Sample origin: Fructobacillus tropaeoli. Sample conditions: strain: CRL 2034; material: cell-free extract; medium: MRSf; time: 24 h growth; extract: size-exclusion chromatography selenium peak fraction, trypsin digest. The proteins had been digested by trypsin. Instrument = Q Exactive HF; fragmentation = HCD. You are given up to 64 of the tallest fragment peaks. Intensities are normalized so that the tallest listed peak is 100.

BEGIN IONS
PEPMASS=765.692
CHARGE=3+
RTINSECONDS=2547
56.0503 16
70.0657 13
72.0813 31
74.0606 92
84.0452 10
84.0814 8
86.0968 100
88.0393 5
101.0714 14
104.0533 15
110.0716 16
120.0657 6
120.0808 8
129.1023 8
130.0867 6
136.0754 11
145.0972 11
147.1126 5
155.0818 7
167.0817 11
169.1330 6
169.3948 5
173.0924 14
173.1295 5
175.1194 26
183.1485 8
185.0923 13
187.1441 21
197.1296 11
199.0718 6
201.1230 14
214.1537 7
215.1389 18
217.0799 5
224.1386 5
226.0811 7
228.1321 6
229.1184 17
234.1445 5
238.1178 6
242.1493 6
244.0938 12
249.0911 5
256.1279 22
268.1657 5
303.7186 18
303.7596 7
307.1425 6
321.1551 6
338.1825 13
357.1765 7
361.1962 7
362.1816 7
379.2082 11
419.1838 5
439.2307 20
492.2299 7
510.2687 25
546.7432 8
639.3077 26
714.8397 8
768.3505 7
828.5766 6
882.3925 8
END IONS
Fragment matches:
imm(T)	74.0606
imm(E-H2O)	84.0452
imm(L/I)	86.0968
imm(D)	88.0393
a_1	101.0714
imm(M)	104.0533
imm(H)	110.0716
imm(Y)	136.0754
internal AT-CO	145.0972
internal AT-H2O	155.0818
internal AT	173.0924
y_1	175.1194
internal TL-CO	187.1441
internal TL-H2O	197.1296
internal TD-H2O	199.0718
a_2	214.1537
internal TL	215.1389
internal TD	217.0799
b_2-H2O	224.1386
internal NE-H2O	226.0811
internal LN	228.1321
b_2	242.1493
internal NE	244.0938
y_2-NH3	321.1551
y_2	338.1825
internal LNE	357.1765
b_3-H2O	361.1962
b_3-NH3	362.1816
b_3	379.2082
b_7-H2O^2+	419.1838
y_3	439.2307
y_4	510.2687
y_5	639.3077
y_6	768.3505
y_7	882.3925
Likeliest peptide: QLHMETDATTATLNEEATYR, 0.90
Modifications: none | Theoretical neutral mass: 2294.0485 Da | Backbone bonds with an ion: 9 of 19 | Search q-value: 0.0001 | From protein: Aspartokinase (FTRO_0021060, A0A3F3HD24) | Position in protein: 145-164 | Organism: Fructobacillus tropaeoli | Neutral mass: 2294.054 Da | Order not shown by the fragments: Q1-L2, M4-L13